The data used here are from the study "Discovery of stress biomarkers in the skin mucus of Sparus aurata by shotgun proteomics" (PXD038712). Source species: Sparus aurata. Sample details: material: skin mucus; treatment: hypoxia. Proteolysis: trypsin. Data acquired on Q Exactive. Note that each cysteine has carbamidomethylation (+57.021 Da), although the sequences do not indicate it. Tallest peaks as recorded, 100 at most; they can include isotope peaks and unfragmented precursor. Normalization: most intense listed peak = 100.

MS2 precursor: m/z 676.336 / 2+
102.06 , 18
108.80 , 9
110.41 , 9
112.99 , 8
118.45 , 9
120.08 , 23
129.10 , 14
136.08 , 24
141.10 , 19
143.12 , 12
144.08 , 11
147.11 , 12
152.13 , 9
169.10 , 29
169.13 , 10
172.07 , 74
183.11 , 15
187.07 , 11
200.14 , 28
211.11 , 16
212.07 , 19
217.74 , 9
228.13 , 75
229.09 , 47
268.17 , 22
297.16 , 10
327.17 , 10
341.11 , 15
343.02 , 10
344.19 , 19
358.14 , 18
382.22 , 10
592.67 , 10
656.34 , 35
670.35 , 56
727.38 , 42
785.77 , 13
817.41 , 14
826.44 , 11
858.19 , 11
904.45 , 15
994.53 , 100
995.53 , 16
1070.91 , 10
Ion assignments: 147.11 (y1 +K) | 656.34 (y5) | 727.38 (y6 +A) | 826.44 (y7 +V) | 994.53 (y9 +PA) | 172.07 (b2 +NG) | 229.09 (b3 +G) | 358.14 (b4 +E) | 129.10 (y1-H2O) | 212.07 (b3-NH3) | 341.11 (b4-NH3) | 144.08 (a2) | 141.10 (int PA-CO) | 169.10 (int PA) | 187.07 (int GE) | 268.17 (int PAV) | 102.06 (imm. E) | 120.08 (imm. F) | 995.53 (y9 M+1)
Suggested sequence: NGGEPAVAFQFSK
Confidence: 99%
Modifications: none
Chemical formula: C61H90N16O19
Theoretical neutral mass: 1350.6568 Da
Share of listed intensity explained: 56%
Bond coverage: 7 of 12
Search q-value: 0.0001
Source protein: Heterogeneous nuclear ribonucleoprotein U (HNRNPU, A0A671WKQ2)
Protein positions: 351-363
Taxon: Sparus aurata
Observed mass: 1350.657 Da
Stretches of unproven order: N1-G2, P5-A6, F9-S12